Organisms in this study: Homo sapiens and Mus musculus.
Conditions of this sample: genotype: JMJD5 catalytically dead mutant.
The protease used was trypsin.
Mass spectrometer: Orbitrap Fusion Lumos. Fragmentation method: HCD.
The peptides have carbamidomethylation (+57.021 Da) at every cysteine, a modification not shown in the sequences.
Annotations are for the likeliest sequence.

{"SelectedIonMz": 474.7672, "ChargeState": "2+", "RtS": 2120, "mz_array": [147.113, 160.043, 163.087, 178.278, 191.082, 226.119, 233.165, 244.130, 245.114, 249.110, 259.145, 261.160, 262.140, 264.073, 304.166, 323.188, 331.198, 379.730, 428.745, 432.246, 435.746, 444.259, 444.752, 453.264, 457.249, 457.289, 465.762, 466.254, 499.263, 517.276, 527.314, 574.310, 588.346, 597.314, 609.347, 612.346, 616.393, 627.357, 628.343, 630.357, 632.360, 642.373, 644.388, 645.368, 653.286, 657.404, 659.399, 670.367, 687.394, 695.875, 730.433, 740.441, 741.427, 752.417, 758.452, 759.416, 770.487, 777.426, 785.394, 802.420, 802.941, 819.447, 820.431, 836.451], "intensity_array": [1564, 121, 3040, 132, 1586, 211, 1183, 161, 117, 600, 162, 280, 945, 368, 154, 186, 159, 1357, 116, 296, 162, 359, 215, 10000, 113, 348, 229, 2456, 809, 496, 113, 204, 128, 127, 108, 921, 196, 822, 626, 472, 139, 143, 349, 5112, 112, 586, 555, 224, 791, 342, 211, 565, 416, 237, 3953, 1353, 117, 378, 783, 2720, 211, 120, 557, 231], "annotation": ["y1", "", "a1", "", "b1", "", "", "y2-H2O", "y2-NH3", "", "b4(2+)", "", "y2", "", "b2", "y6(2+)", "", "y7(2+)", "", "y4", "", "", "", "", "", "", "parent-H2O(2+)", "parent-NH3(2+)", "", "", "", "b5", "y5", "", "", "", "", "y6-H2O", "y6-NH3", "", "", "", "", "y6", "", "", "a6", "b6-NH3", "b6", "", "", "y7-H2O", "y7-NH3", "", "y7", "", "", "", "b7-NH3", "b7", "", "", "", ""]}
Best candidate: [Carbamyl]-FLGRGLDK
Est. probability: 85%
Other candidates: another sequence or form (prob. 15%)
Chemical formula: C42H69N13O12 | Precursor mass error: +1.0 ppm | Share of listed intensity explained: 56% | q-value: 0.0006 | Organism: Homo sapiens | Observed mass: 947.520 Da | Residues whose order the peaks leave open: none